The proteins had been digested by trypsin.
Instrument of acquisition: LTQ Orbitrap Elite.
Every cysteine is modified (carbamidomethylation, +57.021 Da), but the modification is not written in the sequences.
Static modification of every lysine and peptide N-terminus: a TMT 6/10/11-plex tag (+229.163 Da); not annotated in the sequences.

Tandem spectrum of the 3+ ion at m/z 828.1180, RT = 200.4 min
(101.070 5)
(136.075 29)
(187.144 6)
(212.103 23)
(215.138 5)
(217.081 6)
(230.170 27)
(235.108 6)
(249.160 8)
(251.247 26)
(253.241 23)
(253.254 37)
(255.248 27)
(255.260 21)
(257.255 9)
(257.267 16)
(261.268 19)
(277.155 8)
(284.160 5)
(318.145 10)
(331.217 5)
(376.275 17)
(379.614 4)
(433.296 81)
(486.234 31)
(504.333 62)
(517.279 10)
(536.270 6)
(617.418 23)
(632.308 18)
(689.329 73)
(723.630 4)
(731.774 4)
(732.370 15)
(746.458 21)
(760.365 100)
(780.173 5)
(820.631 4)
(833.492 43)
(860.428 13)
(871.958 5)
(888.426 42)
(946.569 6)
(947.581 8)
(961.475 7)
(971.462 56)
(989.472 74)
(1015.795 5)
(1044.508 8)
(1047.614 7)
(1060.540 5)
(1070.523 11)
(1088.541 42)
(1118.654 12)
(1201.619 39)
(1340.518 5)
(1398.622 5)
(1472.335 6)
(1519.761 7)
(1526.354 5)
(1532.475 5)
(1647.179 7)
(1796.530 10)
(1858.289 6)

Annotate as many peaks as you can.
[(376.275, "y1"), (433.296, "y2"), (504.333, "y3"), (617.418, "y4"), (746.458, "y5"), (833.492, "y6"), (946.569, "y7"), (1047.614, "y8"), (1118.654, "y9"), (331.217, "b1"), (517.279, "b3"), (632.308, "b4"), (689.329, "b5"), (760.365, "b6"), (888.426, "b7"), (989.472, "b8"), (1088.541, "b9"), (1201.619, "b10"), (971.462, "b8-H2O"), (1070.523, "b9-H2O"), (732.370, "a6"), (860.428, "a7"), (961.475, "a8"), (1060.540, "a9"), (187.144, "internal TL-CO"), (215.138, "internal TL"), (217.081, "internal SE"), (235.108, "internal YA"), (249.160, "internal LY-CO"), (277.155, "internal LY"), (101.070, "imm Q"), (136.075, "imm Y"), (230.170, "tag ion")]

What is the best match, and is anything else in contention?
TADDGAQTVLYATLSELAGK
Certainty: confident, 99%
Lower-ranked matches: none

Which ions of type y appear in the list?
y1, y2, y3, y4, y5, y6, y7, y8 and y9.

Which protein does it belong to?
Uncharacterized protein (MGAL_10B048533, A0A8B6GGM7), residues 276 to 295.

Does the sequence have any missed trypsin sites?
Missed sites: 0.

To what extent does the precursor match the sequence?
Calculated m/z: 828.1196; error: -1.9 ppm.